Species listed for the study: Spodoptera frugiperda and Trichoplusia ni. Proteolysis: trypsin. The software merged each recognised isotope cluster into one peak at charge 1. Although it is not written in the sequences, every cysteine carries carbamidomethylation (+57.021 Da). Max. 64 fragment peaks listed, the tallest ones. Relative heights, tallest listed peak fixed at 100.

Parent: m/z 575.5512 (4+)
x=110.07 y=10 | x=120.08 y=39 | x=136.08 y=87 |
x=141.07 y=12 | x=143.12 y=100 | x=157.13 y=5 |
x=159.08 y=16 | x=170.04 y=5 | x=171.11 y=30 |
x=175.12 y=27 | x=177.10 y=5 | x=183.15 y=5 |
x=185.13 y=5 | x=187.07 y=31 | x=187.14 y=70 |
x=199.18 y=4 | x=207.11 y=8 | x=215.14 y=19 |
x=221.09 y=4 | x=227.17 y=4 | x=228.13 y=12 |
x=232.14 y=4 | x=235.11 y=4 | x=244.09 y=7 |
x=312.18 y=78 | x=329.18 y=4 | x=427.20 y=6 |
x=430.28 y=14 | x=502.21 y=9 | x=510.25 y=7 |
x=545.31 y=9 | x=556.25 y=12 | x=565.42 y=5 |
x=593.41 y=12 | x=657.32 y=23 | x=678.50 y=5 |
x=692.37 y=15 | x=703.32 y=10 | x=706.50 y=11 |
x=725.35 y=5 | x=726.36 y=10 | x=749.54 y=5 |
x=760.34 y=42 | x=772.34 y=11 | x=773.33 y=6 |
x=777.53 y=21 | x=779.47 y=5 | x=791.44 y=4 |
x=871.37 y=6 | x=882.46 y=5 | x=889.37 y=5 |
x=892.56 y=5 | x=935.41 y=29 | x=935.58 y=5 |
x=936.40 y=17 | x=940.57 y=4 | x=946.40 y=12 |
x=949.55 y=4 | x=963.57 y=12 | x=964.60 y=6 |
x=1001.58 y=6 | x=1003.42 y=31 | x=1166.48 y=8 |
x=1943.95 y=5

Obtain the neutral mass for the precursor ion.
The calculation (m/z − 1.00728) × 4 returns 2298.176 Da.

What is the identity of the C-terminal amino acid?
R (arginine).

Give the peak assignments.
143.12: a2, 136.08: imm. Y, 312.18: y2, 760.34: y6, 120.08: imm. F, 187.07: int. GE, 1003.42: y9, 171.11: b2, 175.12: y1, 159.08: int. GE-CO, 556.25: y4, 228.13: b3, 593.41: int. PIRLL, 946.40: y8, 706.50: int. PIRLLL, 110.07: imm. H, 703.32: y5, 502.21: y9++, 1166.48: y10, 244.09: int. GGE, 871.37: y7-H2O, 185.13: int. LA, 157.13: int. LA-CO, 889.37: y7, 199.18: int. LL-CO, 221.09: int. YG, 227.17: int. LL, 235.11: y5+++

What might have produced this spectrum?
GLGEPIRLLLAYGGEGFEDHR, 0.99

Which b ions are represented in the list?
b2 and b3.